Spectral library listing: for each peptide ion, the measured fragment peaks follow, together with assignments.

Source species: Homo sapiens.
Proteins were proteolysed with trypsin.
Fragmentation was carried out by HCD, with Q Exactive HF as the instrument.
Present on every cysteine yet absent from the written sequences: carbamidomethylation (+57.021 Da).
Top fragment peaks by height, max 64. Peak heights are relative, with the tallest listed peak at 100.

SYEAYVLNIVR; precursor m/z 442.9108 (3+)
102.055 (9.3) (immonium E)
104.054 (7.3)
110.072 (16.7)
120.082 (32.3)
122.082 (9.1)
129.102 (12.3)
136.076 (58.2) (immonium Y)
143.118 (15.8)
147.113 (11.0)
153.103 (31.4)
173.129 (8.7)
175.119 (41.2) (y1)
183.114 (9.8)
183.149 (7.6)
185.093 (7.0)
185.165 (9.0)
200.141 (28.2) (int(LN-CO))
201.107 (31.4)
211.146 (9.0)
213.087 (10.7)
215.142 (6.2)
223.109 (55.1) (a2)
223.154 (9.2)
228.135 (20.7) (int(LN))
229.103 (14.8)
234.133 (7.4)
251.102 (23.1) (b2)
251.155 (9.0)
257.162 (10.9) (y2-NH3)
260.194 (6.5)
274.189 (26.4) (y2)
364.149 (12.8)
380.142 (23.7) (b3)
387.274 (25.8) (y3)
397.257 (10.4)
424.260 (10.2)
425.235 (11.6)
433.170 (20.3) (b4-H2O)
451.186 (22.9) (b4)
484.290 (21.8) (y4-NH3)
492.759 (16.2)
498.342 (8.7)
499.339 (8.7)
501.317 (100.0) (y4)
510.337 (6.9)
512.281 (12.9)
557.252 (8.1)
558.263 (15.2)
586.247 (9.3)
596.227 (7.8)
597.382 (9.6) (y5-NH3)
614.413 (39.0)
615.393 (13.1)
625.372 (8.0)
626.344 (6.7)
628.372 (11.2)
643.350 (6.9)
671.334 (10.8)
713.479 (7.3) (y6)
725.319 (8.2)
772.426 (11.9)
887.450 (11.4)
984.521 (20.7)
985.503 (10.3)
Match confidence: high